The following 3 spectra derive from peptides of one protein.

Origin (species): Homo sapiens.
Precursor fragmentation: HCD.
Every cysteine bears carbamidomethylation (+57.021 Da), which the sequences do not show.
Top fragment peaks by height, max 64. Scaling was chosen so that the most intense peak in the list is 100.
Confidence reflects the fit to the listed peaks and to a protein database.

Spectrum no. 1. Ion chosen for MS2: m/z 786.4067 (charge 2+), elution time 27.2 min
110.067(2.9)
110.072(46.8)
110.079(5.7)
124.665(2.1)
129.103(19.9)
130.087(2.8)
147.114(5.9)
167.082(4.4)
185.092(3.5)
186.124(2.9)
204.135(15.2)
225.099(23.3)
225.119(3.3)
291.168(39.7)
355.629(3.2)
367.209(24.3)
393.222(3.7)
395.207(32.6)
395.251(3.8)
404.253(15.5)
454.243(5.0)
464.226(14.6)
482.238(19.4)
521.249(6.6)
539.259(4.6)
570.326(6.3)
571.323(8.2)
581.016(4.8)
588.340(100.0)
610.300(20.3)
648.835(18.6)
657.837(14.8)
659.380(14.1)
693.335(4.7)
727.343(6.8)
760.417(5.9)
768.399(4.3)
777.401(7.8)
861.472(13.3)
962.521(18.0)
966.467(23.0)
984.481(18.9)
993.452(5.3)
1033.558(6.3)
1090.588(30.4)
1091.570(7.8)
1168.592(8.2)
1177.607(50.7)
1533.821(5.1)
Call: SGIHSGATTTAPSLSGK (0.99)
Identified fragments: 110.072 immonium H; 129.103 y1-H2O; 130.087 y1-NH3; 147.114 y1; 167.082 int PS-H2O; 185.092 int PS; 186.124 y2-H2O; 204.135 y2; 225.099 int HS; 291.168 y3; 367.209 a4; 395.207 b4; 404.253 y4; 454.243 a5; 464.226 b5-H2O; 482.238 b5; 521.249 b6-H2O; 539.259 b6; 570.326 y6-H2O; 588.340 y6; 610.300 b7; 648.835 y14-H2O^2; 657.837 y14^2; 659.380 y7; 693.335 b8-H2O; 760.417 y8; 777.401 precursor-H2O^2; 861.472 y9; 962.521 y10; 966.467 b11-H2O; 984.481 b11; 1033.558 y11; 1090.588 y12; 1177.607 y13

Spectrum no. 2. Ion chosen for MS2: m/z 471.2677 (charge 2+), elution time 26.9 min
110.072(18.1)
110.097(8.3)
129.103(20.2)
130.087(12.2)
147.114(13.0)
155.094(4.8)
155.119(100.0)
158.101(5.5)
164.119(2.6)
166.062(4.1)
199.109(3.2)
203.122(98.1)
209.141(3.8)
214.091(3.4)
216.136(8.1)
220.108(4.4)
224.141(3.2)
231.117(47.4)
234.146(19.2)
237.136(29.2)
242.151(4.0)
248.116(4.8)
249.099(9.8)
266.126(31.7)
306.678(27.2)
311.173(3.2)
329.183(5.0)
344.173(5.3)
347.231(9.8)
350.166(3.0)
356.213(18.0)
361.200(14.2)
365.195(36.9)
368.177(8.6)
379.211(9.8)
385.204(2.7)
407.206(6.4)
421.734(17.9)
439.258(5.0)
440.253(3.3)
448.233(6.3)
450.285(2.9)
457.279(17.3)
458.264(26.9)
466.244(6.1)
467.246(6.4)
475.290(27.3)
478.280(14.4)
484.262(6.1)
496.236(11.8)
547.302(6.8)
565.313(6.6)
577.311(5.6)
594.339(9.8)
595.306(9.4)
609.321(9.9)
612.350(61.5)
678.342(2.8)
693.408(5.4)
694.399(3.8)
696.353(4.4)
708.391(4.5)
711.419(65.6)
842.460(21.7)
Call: VMVHQLSK (0.99)
Identified fragments: 110.072 immonium H; 129.103 y1-H2O; 130.087 y1-NH3; 147.114 y1; 203.122 a2; 209.141 int VH-CO; 216.136 y2-H2O; 231.117 b2; 234.146 y2; 237.136 int VH; 242.151 int QL; 266.126 int HQ; 306.678 y5^2; 311.173 int QLS-H2O; 329.183 int QLS; 347.231 y3; 356.213 y6^2; 365.195 int VHQ; 368.177 int MVH; 379.211 int HQL; 421.734 y7^2; 457.279 y4-H2O; 458.264 y4-NH3; 466.244 int HQLS; 467.246 b4; 475.290 y4; 478.280 int VHQL; 496.236 int MVHQ; 594.339 y5-H2O; 595.306 b5; 612.350 y5; 693.408 y6-H2O; 708.391 b6; 711.419 y6; 842.460 y7

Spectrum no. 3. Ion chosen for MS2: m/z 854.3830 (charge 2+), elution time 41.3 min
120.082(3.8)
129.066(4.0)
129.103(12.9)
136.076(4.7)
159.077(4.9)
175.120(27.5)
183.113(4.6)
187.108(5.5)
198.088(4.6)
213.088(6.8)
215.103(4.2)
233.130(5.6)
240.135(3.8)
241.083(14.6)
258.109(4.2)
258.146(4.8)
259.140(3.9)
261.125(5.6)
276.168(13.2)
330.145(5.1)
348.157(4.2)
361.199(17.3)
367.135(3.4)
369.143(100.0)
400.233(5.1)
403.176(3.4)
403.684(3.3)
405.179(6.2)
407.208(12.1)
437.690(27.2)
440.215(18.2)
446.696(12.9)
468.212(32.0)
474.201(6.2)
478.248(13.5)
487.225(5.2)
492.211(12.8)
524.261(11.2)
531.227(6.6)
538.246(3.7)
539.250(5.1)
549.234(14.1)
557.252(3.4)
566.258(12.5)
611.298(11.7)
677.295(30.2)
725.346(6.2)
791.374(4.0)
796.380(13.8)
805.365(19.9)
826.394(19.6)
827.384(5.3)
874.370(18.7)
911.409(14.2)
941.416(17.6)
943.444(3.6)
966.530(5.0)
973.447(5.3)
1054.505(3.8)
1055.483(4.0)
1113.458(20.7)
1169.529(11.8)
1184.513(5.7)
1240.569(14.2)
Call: [-17.0265]-QEQVADIDGQYAMTR (0.90)
Identified fragments: 136.076 immonium Y; 175.120 y1; 213.088 a2; 241.083 b2; 258.109 int EQ; 259.140 y2-NH3; 276.168 y2; 369.143 b3; 407.208 y3; 440.215 a4; 468.212 b4; 478.248 y4; 539.250 b5; 725.346 y13-H2O^2; 826.394 y7; 941.416 y8; 1054.505 y9; 1169.529 y10; 1240.569 y11

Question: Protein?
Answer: Catenin beta-1 (CTNNB1, P35222).

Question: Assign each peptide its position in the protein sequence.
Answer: SGIHSGATTTAPSLSGK (33-49), QEQVADIDGQYAMTR (76-90), VMVHQLSK (173-180).

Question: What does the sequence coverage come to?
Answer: They account for 40 of the protein's 781 residues (5%).